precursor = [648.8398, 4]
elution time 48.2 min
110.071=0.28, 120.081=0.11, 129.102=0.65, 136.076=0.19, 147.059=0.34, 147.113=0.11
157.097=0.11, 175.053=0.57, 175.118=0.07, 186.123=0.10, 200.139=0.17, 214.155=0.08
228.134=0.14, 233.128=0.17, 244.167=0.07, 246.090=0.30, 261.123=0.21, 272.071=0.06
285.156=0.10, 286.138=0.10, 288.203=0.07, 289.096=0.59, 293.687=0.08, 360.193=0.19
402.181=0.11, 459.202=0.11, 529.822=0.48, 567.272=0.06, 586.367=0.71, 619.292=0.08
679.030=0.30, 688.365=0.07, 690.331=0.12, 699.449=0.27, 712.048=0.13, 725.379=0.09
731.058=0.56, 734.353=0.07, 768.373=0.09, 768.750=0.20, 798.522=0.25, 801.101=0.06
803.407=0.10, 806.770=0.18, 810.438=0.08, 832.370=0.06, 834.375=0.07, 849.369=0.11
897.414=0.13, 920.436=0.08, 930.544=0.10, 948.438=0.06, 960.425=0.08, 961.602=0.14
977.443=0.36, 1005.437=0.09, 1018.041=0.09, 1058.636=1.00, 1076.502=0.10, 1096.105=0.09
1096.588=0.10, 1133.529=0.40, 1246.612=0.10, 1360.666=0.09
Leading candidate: [+43.0058]-MNLGVGAYRDDNGKPYVLPSVRK
P(correct): 40%
Competing matches: none in contention
Precursor neutral mass: 2591.330 Da
Peak assignments: y1 at 147.113, y5 at 586.367, y5²⁺ at 293.687, y6 at 699.449, y7 at 798.522, y9 at 1058.636, y9²⁺ at 529.822, y18²⁺ at 1018.041, y18³⁺ at 679.030, y19³⁺ at 712.048, y20³⁺ at 731.058, y21³⁺ at 768.750, y22³⁺ at 806.770, b1 at 175.053, b2 at 289.096, b3 at 402.181, b4 at 459.202, y1-H2O at 129.102, b2-NH3 at 272.071, b8-NH3 at 832.370, a1 at 147.059, int GV at 157.097, int GK at 186.123, int NL-CO at 200.139, int NL at 228.134, int PY-CO at 233.128, int PY at 261.123, int NLG at 285.156, int PYV at 360.193, imm Y at 136.076

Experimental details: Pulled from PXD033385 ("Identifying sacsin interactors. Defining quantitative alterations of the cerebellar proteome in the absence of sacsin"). The study's record names Homo sapiens and Mus musculus. Recorded for this sample: strain: C57BL/6; material: cerebellum; genotype: wild type; extract: whole tissue lysate (8 M urea); method: Orbitrap Exploris 480. Enzyme used for proteolysis: trypsin. Frag. method: HCD.